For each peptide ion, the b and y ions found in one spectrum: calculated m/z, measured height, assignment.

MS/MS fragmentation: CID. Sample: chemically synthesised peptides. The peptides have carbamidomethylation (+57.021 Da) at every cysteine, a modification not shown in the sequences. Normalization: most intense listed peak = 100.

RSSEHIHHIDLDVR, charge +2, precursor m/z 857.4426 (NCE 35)
[244.140, 1] [b2]
[274.187, 52] [y2]
[331.172, 1] [b3]
[389.214, 1] [y3]
[424.212, 1] [b7++]
[434.238, 1] [y7++]
[460.215, 6] [b4]
[492.742, 1] [b8++]
[502.298, 25] [y4]
[549.284, 1] [b9++]
[559.309, 1] [y9++]
[597.274, 2] [b5]
[606.797, 3] [b10++]
[617.325, 2] [y5]
[663.339, 1] [b11++]
[692.360, 1] [y11++]
[710.358, 4] [b6]
[720.853, 9] [b12++]
[730.409, 2] [y6]
[735.876, 1] [y12++]
[770.387, 5] [b13++]
[779.392, 3] [y13++]
[847.417, 10] [b7]
[867.468, 4] [y7]
[984.476, 2] [b8]
[1004.527, 6] [y8]
[1097.560, 4] [b9]
[1117.611, 2] [y9]
[1212.587, 60] [b10]
[1254.670, 10] [y10]
[1325.671, 1] [b11]
[1383.713, 1] [y11]
[1440.698, 100] [b12]
[1470.745, 2] [y12]
[1539.766, 5] [b13]
[1557.777, 2] [y13]

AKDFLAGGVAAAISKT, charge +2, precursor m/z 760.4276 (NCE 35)
[248.160, 4] [y2]
[315.166, 9] [b3]
[335.193, 18] [y3]
[409.243, 1] [y9++]
[430.237, 4] [b9++]
[448.277, 13] [y4]
[462.235, 8] [b4]
[473.272, 1] [y11++]
[501.274, 2] [b11++]
[519.314, 17] [y5]
[536.793, 1] [b12++]
[575.319, 31] [b5]
[590.351, 15] [y6]
[593.335, 3] [b13++]
[603.348, 4] [y13++]
[636.851, 4] [b14++]
[646.356, 48] [b6]
[661.388, 29] [y7]
[700.898, 66] [b15++]
[703.377, 15] [b7]
[724.909, 8] [y15++]
[817.478, 17] [y9]
[859.467, 36] [b9]
[874.499, 84] [y10]
[930.504, 18] [b10]
[945.536, 90] [y11]
[1001.541, 28] [b11]
[1058.620, 29] [y12]
[1072.579, 37] [b12]
[1185.663, 100] [b13]
[1205.689, 20] [y13]
[1272.695, 41] [b14]
[1320.716, 29] [y14]
[1400.790, 1] [b15]

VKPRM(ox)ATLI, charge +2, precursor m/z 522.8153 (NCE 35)
[228.171, 14] [b2]
[241.166, 1] [b4++]
[245.186, 4] [y2]
[325.223, 1] [b3]
[346.234, 1] [y3]
[350.202, 1] [b6++]
[400.726, 6] [b7++]
[409.234, 10] [y7++]
[457.268, 66] [b8++]
[473.281, 10] [y8++]
[481.325, 1] [b4]
[564.306, 1] [y5]
[628.360, 1] [b5]
[699.397, 3] [b6]
[720.407, 1] [y6]
[800.445, 6] [b7]
[817.460, 100] [y7]
[913.529, 2] [b8]
[945.555, 1] [y8]

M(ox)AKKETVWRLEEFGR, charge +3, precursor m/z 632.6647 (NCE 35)
[190.108, 1] [y3++]
[219.080, 2] [b2]
[232.140, 1] [y2]
[238.138, 2] [b4++]
[319.151, 1] [y5++]
[347.175, 3] [b3]
[353.184, 1] [b6++]
[375.693, 1] [y6++]
[379.209, 22] [y3]
[453.743, 4] [y7++]
[475.270, 3] [b4]
[508.251, 11] [y4]
[546.783, 7] [y8++]
[573.808, 3] [b9++]
[596.317, 19] [y9++]
[604.312, 10] [b5]
[637.294, 4] [y5]
[646.841, 29] [y10++]
[694.871, 11] [b11++]
[705.360, 2] [b6]
[711.362, 65] [y11++]
[750.378, 15] [y6]
[759.393, 27] [b12++]
[775.410, 100] [y12++]
[804.428, 3] [b7]
[832.927, 2] [b13++]
[839.457, 63] [y13++]
[861.438, 8] [b14++]
[874.976, 9] [y14++]
[906.479, 1] [y7]
[990.508, 1] [b8]
[1092.558, 1] [y8]
[1146.609, 1] [b9]
[1191.627, 1] [y9]
[1292.675, 1] [y10]
[1388.735, 1] [b11]
[1421.717, 1] [y11]

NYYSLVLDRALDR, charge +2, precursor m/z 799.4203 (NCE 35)
[278.114, 7] [b2]
[290.146, 5] [y2]
[373.201, 11] [y6++]
[403.230, 6] [y3]
[441.177, 23] [b3]
[474.267, 25] [y4]
[479.277, 6] [y8++]
[528.209, 17] [b4]
[535.819, 6] [y9++]
[562.790, 8] [b9++]
[579.336, 11] [y10++]
[598.309, 7] [b10++]
[630.368, 37] [y5]
[641.293, 9] [b5]
[654.851, 9] [b11++]
[660.867, 10] [y11++]
[712.364, 23] [b12++]
[740.361, 7] [b6]
[742.399, 29] [y12++]
[745.395, 35] [y6]
[853.445, 15] [b7]
[858.479, 2] [y7]
[957.548, 4] [y8]
[968.472, 15] [b8]
[1070.632, 1] [y9]
[1124.573, 12] [b9]
[1157.664, 3] [y10]
[1195.611, 4] [b10]
[1308.695, 9] [b11]
[1423.722, 100] [b12]

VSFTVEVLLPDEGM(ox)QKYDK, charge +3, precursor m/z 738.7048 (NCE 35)
[213.105, 1] [y3++]
[262.140, 1] [y2]
[277.153, 1] [y4++]
[334.176, 1] [b3]
[341.182, 1] [y5++]
[425.203, 3] [y3]
[435.224, 4] [b4]
[443.210, 2] [y7++]
[507.732, 7] [y8++]
[534.292, 8] [b5]
[553.298, 2] [y4]
[565.245, 2] [y9++]
[613.772, 28] [y10++]
[663.335, 14] [b6]
[670.314, 56] [y11++]
[681.357, 5] [y5]
[726.856, 47] [y12++]
[762.403, 5] [b7]
[776.390, 25] [y13++]
[828.392, 3] [y6]
[840.911, 100] [y14++]
[875.487, 11] [b8]
[885.413, 5] [y7]
[890.445, 26] [y15++]
[940.969, 50] [y16++]
[976.987, 5] [b17++]
[988.571, 7] [b9]
[1014.456, 86] [y8]
[1014.503, 86] [y17++]
[1034.501, 5] [b18++]
[1085.624, 1] [b10]
[1129.483, 1] [y9]
[1200.651, 1] [b11]
[1226.536, 3] [y10]
[1329.694, 1] [b12]
[1339.620, 1] [y11]
[1533.750, 1] [b14]
[1551.772, 1] [y13]

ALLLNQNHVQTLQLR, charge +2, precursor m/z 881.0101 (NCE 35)
[288.203, 8] [y2]
[298.213, 13] [b3]
[411.297, 7] [b4]
[416.262, 29] [y3]
[429.264, 3] [y7++]
[497.793, 3] [y8++]
[502.288, 1] [b9++]
[525.340, 7] [b5]
[529.346, 22] [y4]
[554.815, 5] [y9++]
[566.317, 4] [b10++]
[618.844, 4] [y10++]
[630.393, 65] [y5]
[653.398, 10] [b6]
[673.383, 2] [b12++]
[675.865, 49] [y11++]
[732.408, 86] [y12++]
[758.452, 100] [y6]
[767.441, 8] [b7]
[788.950, 68] [y13++]
[793.954, 5] [b14++]
[845.492, 10] [y14++]
[857.520, 66] [y7]
[904.500, 31] [b8]
[994.579, 67] [y8]
[1003.568, 54] [b9]
[1108.622, 54] [y9]
[1131.627, 38] [b10]
[1232.675, 14] [b11]
[1236.681, 32] [y10]
[1345.759, 15] [b12]
[1350.724, 52] [y11]
[1463.808, 9] [y12]
[1473.817, 13] [b13]
[1576.892, 1] [y13]
[1586.901, 17] [b14]

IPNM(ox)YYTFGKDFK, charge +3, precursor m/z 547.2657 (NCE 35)
[205.108, 1] [y3++]
[211.144, 1] [b2]
[269.155, 1] [y4++]
[294.181, 35] [y2]
[297.666, 1] [y5++]
[325.187, 1] [b3]
[371.200, 1] [y6++]
[409.208, 1] [y3]
[421.724, 1] [y7++]
[472.222, 2] [b4]
[584.787, 1] [y9++]
[594.325, 3] [y5]
[635.286, 2] [b5]
[658.305, 1] [y10++]
[673.808, 100] [b11++]
[715.326, 11] [y11++]
[741.393, 2] [y6]
[747.342, 2] [b12++]
[763.853, 29] [y12++]
[798.349, 1] [b6]
[842.441, 1] [y7]
[899.397, 1] [b7]
[1005.504, 1] [y8]
[1046.465, 1] [b8]
[1103.487, 1] [b9]
[1168.567, 1] [y9]
[1231.582, 1] [b10]
[1315.603, 1] [y10]

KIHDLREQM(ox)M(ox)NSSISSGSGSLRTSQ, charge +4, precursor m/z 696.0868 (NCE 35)
[203.124, 1] [b5+++]
[234.108, 3] [y2]
[242.186, 1] [b2]
[246.132, 1] [y4++]
[255.157, 1] [b6+++]
[298.171, 1] [b7+++]
[302.674, 1] [y5++]
[304.182, 1] [b5++]
[335.156, 4] [y3]
[340.858, 1] [b8+++]
[346.190, 2] [y6++]
[374.701, 4] [y7++]
[379.245, 1] [b3]
[382.232, 1] [b6++]
[389.869, 1] [b9+++]
[418.217, 3] [y8++]
[438.881, 1] [b10+++]
[446.728, 6] [y9++]
[446.754, 6] [b7++]
[490.244, 8] [y10++]
[491.257, 26] [y4]
[494.272, 6] [b4]
[510.783, 1] [b8++]
[533.760, 10] [y11++]
[534.917, 6] [b13+++]
[572.612, 11] [b14+++]
[584.301, 1] [b9++]
[590.302, 2] [y12++]
[604.341, 21] [y5]
[607.356, 2] [b5]
[630.633, 16] [b16+++]
[649.640, 25] [b17+++]
[678.651, 60] [b18+++]
[691.373, 7] [y6]
[714.840, 4] [b11++]
[726.669, 44] [b20+++]
[748.395, 26] [y7]
[758.356, 37] [b12++]
[763.358, 2] [y21+++]
[763.457, 2] [b6]
[764.363, 25] [b21+++]
[801.701, 7] [y22+++]
[801.872, 7] [b13++]
[835.427, 12] [y8]
[847.387, 2] [y23+++]
[850.080, 27] [b23+++]
[858.414, 44] [b14++]
[879.090, 100] [b24+++]
[885.082, 5] [y24+++]
[892.448, 15] [y9]
[892.500, 15] [b7]
[901.930, 28] [b15++]
[945.420, 16] [y18++]
[945.446, 16] [b16++]
[973.957, 15] [b17++]
[979.480, 8] [y10]
[1009.941, 1] [y19++]
[1017.473, 11] [b18++]
[1020.559, 1] [b8]
[1045.983, 3] [b19++]
[1066.512, 3] [y11]
[1089.499, 2] [b20++]
[1144.534, 1] [y21++]
[1179.596, 1] [y12]
[1266.628, 1] [y13]
[1270.577, 1] [y23++]

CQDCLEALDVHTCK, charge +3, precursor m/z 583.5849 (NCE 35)
[273.129, 7] [y4++]
[289.096, 10] [b2]
[307.143, 5] [y2]
[322.663, 19] [y5++]
[380.176, 11] [y6++]
[404.123, 11] [b3]
[408.191, 20] [y3]
[436.718, 15] [y7++]
[472.237, 34] [y8++]
[536.758, 21] [y9++]
[545.250, 27] [y4]
[564.154, 11] [b4]
[593.300, 13] [y10++]
[644.318, 18] [y5]
[671.282, 9] [b11++]
[673.316, 21] [y11++]
[677.238, 9] [b5]
[721.806, 26] [b12++]
[730.829, 100] [y12++]
[759.345, 45] [y6]
[794.858, 5] [y13++]
[801.821, 5] [b13++]
[806.281, 16] [b6]
[872.429, 17] [y7]
[877.318, 19] [b7]
[943.467, 15] [y8]
[990.402, 3] [b8]
[1072.509, 5] [y9]
[1105.429, 6] [b9]
[1185.593, 1] [y10]
[1204.497, 1] [b10]

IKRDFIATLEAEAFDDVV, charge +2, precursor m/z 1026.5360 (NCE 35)
[332.182, 1] [y3]
[398.287, 2] [b3]
[447.209, 1] [y4]
[513.314, 12] [b4]
[594.277, 2] [y5]
[594.343, 2] [b10++]
[629.861, 4] [b11++]
[660.383, 5] [b5]
[665.314, 3] [y6]
[694.383, 1] [b12++]
[729.901, 10] [b13++]
[773.467, 19] [b6]
[794.357, 57] [y7]
[803.435, 9] [b14++]
[844.504, 19] [b7]
[860.949, 45] [b15++]
[865.394, 3] [y8]
[905.947, 1] [y16++]
[918.462, 81] [b16++]
[945.552, 15] [b8]
[967.997, 100] [b17++]
[969.994, 8] [y17++]
[994.436, 17] [y9]
[1058.636, 20] [b9]
[1107.520, 2] [y10]
[1187.678, 27] [b10]
[1208.568, 3] [y11]
[1258.715, 20] [b11]
[1279.605, 2] [y12]
[1387.758, 23] [b12]
[1392.689, 2] [y13]
[1458.795, 13] [b13]
[1539.758, 1] [y14]
[1605.864, 3] [b14]
[1720.891, 1] [b15]
[1810.886, 2] [y16]

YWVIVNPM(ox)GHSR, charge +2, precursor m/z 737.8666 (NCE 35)
[262.151, 4] [y2]
[350.150, 50] [b2]
[399.210, 6] [y3]
[407.685, 3] [y7++]
[449.218, 50] [b3]
[456.231, 7] [y4]
[457.219, 6] [y8++]
[513.761, 11] [y9++]
[562.302, 22] [b4]
[563.295, 46] [y10++]
[603.267, 4] [y5]
[607.295, 1] [b10++]
[650.811, 1] [b11++]
[656.335, 5] [y11++]
[661.371, 21] [b5]
[700.320, 79] [y6]
[775.414, 9] [b6]
[814.362, 100] [y7]
[872.466, 1] [b7]
[913.431, 72] [y8]
[1019.502, 2] [b8]
[1026.515, 54] [y9]
[1076.523, 1] [b9]
[1125.583, 28] [y10]
[1213.582, 4] [b10]
[1300.614, 3] [b11]
[1311.663, 1] [y11]